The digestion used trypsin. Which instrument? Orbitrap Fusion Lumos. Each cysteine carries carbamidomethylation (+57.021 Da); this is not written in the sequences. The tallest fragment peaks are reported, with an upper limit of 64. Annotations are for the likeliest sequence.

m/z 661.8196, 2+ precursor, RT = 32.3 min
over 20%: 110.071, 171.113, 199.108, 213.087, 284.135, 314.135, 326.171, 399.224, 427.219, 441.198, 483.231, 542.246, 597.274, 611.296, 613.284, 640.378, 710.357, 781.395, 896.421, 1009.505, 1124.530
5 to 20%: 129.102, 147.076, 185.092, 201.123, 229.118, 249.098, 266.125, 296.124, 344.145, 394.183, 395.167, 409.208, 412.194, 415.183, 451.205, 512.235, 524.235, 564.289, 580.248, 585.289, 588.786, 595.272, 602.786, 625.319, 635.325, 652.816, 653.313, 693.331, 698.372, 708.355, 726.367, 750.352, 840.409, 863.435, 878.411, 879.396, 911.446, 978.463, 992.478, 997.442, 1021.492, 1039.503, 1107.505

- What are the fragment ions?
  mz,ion
110.071,H immonium
147.076,y1
171.113,a2
185.092,int(PD-CO)
199.108,b2
201.123,int(DL-CO)
213.087,int(PD)
229.118,int(DL)
266.125,y2-H2O
284.135,y2
296.124,b3-H2O
314.135,b3
326.171,int(PDL)
344.145,int(DLD)
394.183,y3-H2O
395.167,y3-NH3
399.224,a4
409.208,b4-H2O
412.194,y3
415.183,int(DLDA)
427.219,b4
441.198,int(PDLD)
451.205,int(NAQH)
483.231,y4
512.235,int(PDLDA)
524.235,b5-H2O
542.246,b5
580.248,y5-NH3
585.289,a6
588.786,b11(2+)
595.272,b6-H2O
597.274,y5
602.786,y11-NH3(2+)
611.296,y11(2+)
613.284,b6
625.319,int(PDLDAI)
652.816,prec-H2O(2+)
653.313,prec-NH3(2+)
693.331,y6-NH3
698.372,a7
708.355,b7-H2O
710.357,y6
726.367,b7
781.395,y7
840.409,b8
878.411,y8-H2O
879.396,y8-NH3
896.421,y8
911.446,b9
992.478,y9-NH3
1009.505,y9
1021.492,b10-H2O
1039.503,b10
1107.505,y10-NH3
1124.530,y10

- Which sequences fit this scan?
  TPDLDAINAQHQ
Conf.: 0.99

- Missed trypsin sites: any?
  No missed cleavages.